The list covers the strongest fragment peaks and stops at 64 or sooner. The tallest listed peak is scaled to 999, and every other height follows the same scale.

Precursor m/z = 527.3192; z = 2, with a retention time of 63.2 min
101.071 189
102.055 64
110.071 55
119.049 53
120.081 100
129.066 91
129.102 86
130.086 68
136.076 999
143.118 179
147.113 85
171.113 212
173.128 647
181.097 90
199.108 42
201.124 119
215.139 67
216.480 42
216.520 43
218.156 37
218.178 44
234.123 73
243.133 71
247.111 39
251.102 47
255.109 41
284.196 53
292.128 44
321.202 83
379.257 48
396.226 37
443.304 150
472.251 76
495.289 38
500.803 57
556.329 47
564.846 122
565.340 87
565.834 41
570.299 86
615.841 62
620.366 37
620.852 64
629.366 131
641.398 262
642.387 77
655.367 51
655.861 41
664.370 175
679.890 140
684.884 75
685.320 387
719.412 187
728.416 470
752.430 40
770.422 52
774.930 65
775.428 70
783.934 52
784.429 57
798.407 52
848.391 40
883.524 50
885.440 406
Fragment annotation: y1 +K (147.113), y6 (641.398), y6²⁺ (321.202), y8 +LE (883.524), b2 +AV (171.113), b3 +L (284.196), y1-H2O (129.102), y1-NH3 (130.086), y7-H2O (752.430), a2 (143.118), E immonium (102.055)
ID: AVLEPALNVK [45%]
Precursor neutral mass: 1052.624 Da

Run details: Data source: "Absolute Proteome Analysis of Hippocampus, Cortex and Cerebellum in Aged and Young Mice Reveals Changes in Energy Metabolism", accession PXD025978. The origin of the sample is Mus musculus. Experimental condition: strain: C57BL/10J; extract: SDS lysate, MED FASP LysC and trypsin digest. Enzymatic digestion was performed using trypsin. The instrument in this experiment was Q Exactive HF; ions were fragmented by HCD.